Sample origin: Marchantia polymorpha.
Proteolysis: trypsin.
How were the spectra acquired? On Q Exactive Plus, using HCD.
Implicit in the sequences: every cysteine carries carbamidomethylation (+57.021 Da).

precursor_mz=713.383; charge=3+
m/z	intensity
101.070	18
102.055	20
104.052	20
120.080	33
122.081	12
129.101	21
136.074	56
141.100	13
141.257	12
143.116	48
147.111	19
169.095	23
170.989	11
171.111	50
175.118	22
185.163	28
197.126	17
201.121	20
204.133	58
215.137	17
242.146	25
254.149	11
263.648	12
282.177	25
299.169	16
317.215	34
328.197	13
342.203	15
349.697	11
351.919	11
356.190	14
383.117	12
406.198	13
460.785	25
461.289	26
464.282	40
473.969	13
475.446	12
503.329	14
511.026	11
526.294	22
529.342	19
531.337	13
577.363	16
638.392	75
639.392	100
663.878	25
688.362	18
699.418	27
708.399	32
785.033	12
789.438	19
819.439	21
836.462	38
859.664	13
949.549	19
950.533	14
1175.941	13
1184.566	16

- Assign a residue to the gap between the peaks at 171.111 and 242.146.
  A difference of 71.035 is observed; it matches alanine (A), residue mass 71.037.

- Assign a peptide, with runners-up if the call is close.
  #1 AVAGAGVLSGYDQLQMLFLGK - confident

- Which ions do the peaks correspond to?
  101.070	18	immonium Q
102.055	20	?
104.052	20	immonium M
120.080	33	immonium F
122.081	12	?
129.101	21	y1-H2O+
136.074	56	immonium Y
141.100	13	?
141.257	12	?
143.116	48	a2+
147.111	19	y1+
169.095	23	?
170.989	11	?
171.111	50	b2+
175.118	22	?
185.163	28	?
197.126	17	?
201.121	20	internal LS
204.133	58	y2+
215.137	17	?
242.146	25	b3+
254.149	11	?
263.648	12	?
282.177	25	?
299.169	16	b4+
317.215	34	y3+
328.197	13	?
342.203	15	?
349.697	11	?
351.919	11	?
356.190	14	?
383.117	12	?
406.198	13	?
460.785	25	?
461.289	26	?
464.282	40	y4+
473.969	13	?
475.446	12	?
503.329	14	?
511.026	11	?
526.294	22	b7+
529.342	19	?
531.337	13	?
577.363	16	y5+
638.392	75	?
639.392	100	?
663.878	25	?
688.362	18	?
699.418	27	?
708.399	32	y6+
785.033	12	?
789.438	19	?
819.439	21	y7-NH3+
836.462	38	y7+
859.664	13	?
949.549	19	y8+
950.533	14	?
1175.941	13	?
1184.566	16	?